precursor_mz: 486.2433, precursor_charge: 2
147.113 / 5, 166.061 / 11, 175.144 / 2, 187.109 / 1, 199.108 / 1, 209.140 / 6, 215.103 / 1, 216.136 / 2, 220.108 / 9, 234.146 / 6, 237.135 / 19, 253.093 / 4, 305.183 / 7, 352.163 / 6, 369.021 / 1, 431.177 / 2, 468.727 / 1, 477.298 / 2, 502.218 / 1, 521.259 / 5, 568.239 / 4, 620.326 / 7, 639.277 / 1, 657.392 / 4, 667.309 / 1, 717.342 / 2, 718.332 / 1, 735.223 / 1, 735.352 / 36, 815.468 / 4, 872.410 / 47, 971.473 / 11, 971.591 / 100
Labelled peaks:
| m/z | ion |
|---|---|
| 147.113 | y_1 |
| 234.146 | y_2 |
| 305.183 | y_3 |
| 521.259 | y_5 |
| 620.326 | y_6 |
| 735.352 | y_7 |
| 872.410 | y_8 |
| 237.135 | b_2 |
| 352.163 | b_3 |
| 667.309 | b_6 |
| 216.136 | y_2-18 |
| 717.342 | y_7-18 |
| 718.332 | y_7-17 |
| 209.140 | a_2 |
| 187.109 | internal DV-28 |
| 215.103 | internal DV |
| 253.093 | internal HD |
| 431.177 | internal DVTD |
Call: VHDVTDASK (0.99)
PTMs: none | Calculated mass: 970.4720 Da | Cleavages seen: 7 of 8 | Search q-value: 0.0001 | Taxon: Homo sapiens | Precursor neutral mass: 970.472 Da | Specificity: one end was not made by the enzyme | Residues whose order the peaks leave open: T5-D6

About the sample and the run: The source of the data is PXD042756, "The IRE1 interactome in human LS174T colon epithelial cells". The sample was prepared from Homo sapiens. Conditions of this sample: strain: LS174T; material: colon epithelial cell line. The peptides result from digestion with trypsin. The instrument used was Q Exactive. These are deconvoluted peaks, so an ion of higher charge, the precursor included, can appear at its 1+ m/z.